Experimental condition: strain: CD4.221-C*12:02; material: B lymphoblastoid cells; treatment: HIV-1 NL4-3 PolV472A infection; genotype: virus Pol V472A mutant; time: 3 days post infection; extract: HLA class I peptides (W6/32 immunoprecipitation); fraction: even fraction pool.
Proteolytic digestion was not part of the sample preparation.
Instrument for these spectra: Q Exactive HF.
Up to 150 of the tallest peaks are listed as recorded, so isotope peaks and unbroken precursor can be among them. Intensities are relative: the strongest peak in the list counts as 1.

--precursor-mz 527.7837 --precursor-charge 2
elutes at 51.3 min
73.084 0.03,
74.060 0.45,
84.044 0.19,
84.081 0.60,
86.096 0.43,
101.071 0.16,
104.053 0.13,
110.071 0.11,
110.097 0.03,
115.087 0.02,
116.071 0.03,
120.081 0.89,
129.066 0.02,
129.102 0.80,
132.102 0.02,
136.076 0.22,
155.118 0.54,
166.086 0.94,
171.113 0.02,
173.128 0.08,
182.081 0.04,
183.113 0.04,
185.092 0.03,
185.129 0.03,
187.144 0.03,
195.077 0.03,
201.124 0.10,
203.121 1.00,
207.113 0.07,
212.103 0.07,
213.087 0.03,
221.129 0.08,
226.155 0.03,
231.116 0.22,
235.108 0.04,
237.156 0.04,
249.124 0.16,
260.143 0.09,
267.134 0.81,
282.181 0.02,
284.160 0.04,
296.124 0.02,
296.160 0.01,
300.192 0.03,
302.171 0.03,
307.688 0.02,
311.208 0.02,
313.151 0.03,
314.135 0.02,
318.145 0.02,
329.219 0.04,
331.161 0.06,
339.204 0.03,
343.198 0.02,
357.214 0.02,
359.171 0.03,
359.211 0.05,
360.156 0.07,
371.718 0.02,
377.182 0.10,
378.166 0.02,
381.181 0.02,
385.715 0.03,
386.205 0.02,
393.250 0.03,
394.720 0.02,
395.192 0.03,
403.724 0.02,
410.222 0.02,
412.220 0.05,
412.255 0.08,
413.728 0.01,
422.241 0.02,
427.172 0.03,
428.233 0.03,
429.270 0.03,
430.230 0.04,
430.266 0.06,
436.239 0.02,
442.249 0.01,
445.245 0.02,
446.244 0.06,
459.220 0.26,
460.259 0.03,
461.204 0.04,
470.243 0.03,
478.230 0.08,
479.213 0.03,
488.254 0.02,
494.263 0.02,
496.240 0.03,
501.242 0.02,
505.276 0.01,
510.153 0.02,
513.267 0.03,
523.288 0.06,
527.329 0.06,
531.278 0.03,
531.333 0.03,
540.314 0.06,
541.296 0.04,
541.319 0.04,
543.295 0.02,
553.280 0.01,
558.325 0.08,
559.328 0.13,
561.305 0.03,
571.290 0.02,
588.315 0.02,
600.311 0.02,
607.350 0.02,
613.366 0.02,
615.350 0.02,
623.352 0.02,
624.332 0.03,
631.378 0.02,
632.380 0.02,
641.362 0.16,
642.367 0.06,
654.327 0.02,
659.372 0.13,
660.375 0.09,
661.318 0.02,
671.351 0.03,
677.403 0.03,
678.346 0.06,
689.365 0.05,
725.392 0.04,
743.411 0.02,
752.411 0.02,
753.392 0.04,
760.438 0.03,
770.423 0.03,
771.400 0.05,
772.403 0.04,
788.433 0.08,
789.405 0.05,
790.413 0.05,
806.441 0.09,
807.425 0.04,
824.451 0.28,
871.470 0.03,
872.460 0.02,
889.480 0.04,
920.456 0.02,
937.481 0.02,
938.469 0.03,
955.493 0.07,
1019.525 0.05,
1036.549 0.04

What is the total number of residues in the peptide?
Residues: 9.

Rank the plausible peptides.
* VMKSLTQTF, 0.99

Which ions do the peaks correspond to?
166.086 [y1] | 267.134 [y2] | 395.192 [y3] | 496.240 [y4] | 824.451 [y7] | 955.493 [y8] | 231.116 [b2] | 359.211 [b3] | 446.244 [b4] | 559.328 [b5] | 788.433 [b7] | 394.720 [b7++] | 889.480 [b8] | 445.245 [b8++] | 249.124 [y2-H2O] | 377.182 [y3-H2O] | 378.166 [y3-NH3] | 478.230 [y4-H2O] | 479.213 [y4-NH3] | 678.346 [y6-H2O] | 806.441 [y7-H2O] | 807.425 [y7-NH3] | 403.724 [y7-H2O++] | 937.481 [y8-H2O] | 938.469 [y8-NH3] | 428.233 [b4-H2O] | 770.423 [b7-H2O] | 771.400 [b7-NH3] | 385.715 [b7-H2O++] | 386.205 [b7-NH3++] | 871.470 [b8-H2O] | 872.460 [b8-NH3] | 436.239 [b8-H2O++] | 203.121 [a2] | 531.333 [a5] | 760.438 [a7] | 173.128 [int. SL-CO] | 183.113 [int. SL-H2O] | 201.124 [int. SL] | 260.143 [int. MK] | 284.160 [int. SLT-H2O] | 302.171 [int. SLT] | 311.208 [int. KSL-H2O] | 313.151 [int. TQT-H2O] | 329.219 [int. KSL] | 331.161 [int. TQT] | 343.198 [int. LTQ] | 430.230 [int. SLTQ] | 430.266 [int. KSLT] | 460.259 [int. MKSL] | 74.060 [imm. T] | 84.044 [imm. Q-NH3] | 84.081 [imm. K-NH3] | 86.096 [imm. L/I] | 101.071 [imm. Q] | 104.053 [imm. M] | 120.081 [imm. F] | 772.403 [b7-NH3 13C]

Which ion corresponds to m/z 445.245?
The ion observed at m/z 445.245 is b8++. It represents the first 8 residues (VMKSLTQT), charge 2+.

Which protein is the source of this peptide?
Deoxynucleotidyltransferase terminal-interacting protein 2 (DNTTIP2, Q5QJE6, Homo sapiens), residues 359 to 367.

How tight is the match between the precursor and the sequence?
theoretical_mz=527.7837; error=0.0 ppm.

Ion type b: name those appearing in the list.
b2, b3, b4, b5, b7 and b8.